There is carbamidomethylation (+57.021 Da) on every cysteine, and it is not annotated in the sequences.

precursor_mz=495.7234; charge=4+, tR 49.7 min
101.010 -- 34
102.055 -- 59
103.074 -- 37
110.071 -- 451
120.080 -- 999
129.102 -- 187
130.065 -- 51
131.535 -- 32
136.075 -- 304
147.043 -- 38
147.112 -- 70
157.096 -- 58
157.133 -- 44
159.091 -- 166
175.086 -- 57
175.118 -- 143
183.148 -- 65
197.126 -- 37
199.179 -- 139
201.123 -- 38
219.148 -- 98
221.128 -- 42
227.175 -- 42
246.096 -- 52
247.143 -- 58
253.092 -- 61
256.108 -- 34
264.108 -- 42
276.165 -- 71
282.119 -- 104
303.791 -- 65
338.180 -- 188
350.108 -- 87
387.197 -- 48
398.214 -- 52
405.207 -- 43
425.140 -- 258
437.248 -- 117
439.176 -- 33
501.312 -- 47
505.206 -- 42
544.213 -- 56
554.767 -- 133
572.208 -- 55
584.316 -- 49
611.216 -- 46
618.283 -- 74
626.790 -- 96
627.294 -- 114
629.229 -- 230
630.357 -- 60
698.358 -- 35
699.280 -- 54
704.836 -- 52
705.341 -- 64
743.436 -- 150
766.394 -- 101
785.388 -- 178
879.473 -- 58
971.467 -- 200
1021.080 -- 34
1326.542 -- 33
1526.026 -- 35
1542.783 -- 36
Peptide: HDDGFGVGSHWSNFVYR
Confidence: 99%
Other contenders: none found
Chemical formula: C90H118N26O26 | Intensity explained: 73% | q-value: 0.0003 | Precursor neutral mass: 1978.864 Da | Stretches of unproven order: H1-D2, D3-G4, G8-S9
What each peak is:
imm. F	120.08
imm. H	110.07
imm. Y	136.08
b4+	425.14
b6+	629.23
y7+	971.47
y2+	338.18
internal-GV-CO	129.10
y6+	785.39
imm. W	159.09
y1+	175.12
y8++	554.77
y3+	437.25
y10++ 13C	627.29
internal-GSH	282.12
internal-FV-CO	219.15
y10++	626.79
b3-H2O+	350.11
y10-NH3++	618.28
y12++ 13C	705.34
b2+	253.09
internal-GV	157.10
internal-FV	247.14
a5+	544.21
b5+	572.21
y12++	704.84
y4+	584.32
b6-H2O+	611.22
b10++	505.21
internal-GSH-H2O	264.11
y5+	698.36

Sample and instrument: The sample derives from Actinia fragacea. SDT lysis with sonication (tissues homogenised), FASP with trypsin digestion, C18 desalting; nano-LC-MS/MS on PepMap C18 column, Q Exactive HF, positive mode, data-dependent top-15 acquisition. Digested with trypsin. Mass spectrometer Q Exactive HF, fragmentation HCD.